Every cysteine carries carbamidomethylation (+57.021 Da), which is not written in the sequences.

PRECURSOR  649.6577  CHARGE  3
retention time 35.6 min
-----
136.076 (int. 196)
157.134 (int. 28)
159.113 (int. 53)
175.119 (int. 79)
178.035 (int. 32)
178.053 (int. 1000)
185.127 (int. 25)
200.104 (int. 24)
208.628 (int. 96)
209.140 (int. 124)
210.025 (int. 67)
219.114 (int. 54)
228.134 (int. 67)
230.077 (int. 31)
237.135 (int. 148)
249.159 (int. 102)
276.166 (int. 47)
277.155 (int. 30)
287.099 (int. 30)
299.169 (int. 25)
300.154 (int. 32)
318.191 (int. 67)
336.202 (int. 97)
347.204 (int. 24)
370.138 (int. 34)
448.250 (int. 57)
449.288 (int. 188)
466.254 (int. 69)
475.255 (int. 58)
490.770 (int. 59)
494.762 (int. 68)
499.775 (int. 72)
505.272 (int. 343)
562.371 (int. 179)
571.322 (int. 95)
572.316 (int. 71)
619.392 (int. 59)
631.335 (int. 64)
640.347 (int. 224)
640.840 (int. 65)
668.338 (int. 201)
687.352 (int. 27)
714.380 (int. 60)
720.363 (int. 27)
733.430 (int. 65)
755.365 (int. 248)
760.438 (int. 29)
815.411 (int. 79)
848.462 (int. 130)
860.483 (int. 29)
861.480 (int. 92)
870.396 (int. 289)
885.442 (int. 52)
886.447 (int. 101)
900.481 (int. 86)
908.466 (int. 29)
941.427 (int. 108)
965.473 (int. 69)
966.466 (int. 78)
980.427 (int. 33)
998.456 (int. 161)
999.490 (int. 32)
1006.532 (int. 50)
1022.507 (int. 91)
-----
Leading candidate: HVVIIGGGDTGADSYGTATR (prob. 99%)
Modified residues: none; Chemical formula: C82H131N25O30; Precursor mass error: +1.0 ppm; Intensity explained: 50%; Bonds covered: 17 of 19; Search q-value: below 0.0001; Protein: Glutamate synthase subunit beta (RAM_11745, A0A9R0U7L4); Location: 293-312; Organism: Amycolatopsis mediterranei; Neutral mass: 1945.951 Da; Residues whose order the peaks leave open: H1-V2
Fragment annotation:
136.076 → immonium Y
175.119 → y1
209.140 → a2
228.134 → int IGG
230.077 → int GGD
237.135 → b2
276.166 → y2
287.099 → int GGGD
318.191 → b3-H2O
336.202 → b3
347.204 → y3
448.250 → y4
449.288 → b4
466.254 → b10-H2O 2+
475.255 → b10 2+
494.762 → b11-H2O 2+
505.272 → y5
562.371 → b5
619.392 → b6
668.338 → y6
733.430 → b8
755.365 → y7
848.462 → b9
870.396 → y8
941.427 → y9
998.456 → y10
1006.532 → b11

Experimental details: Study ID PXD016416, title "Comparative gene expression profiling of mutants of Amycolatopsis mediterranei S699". Organism(s): Amycolatopsis mediterranei S699. Protein cleavage by trypsin. Spectra from Q Exactive.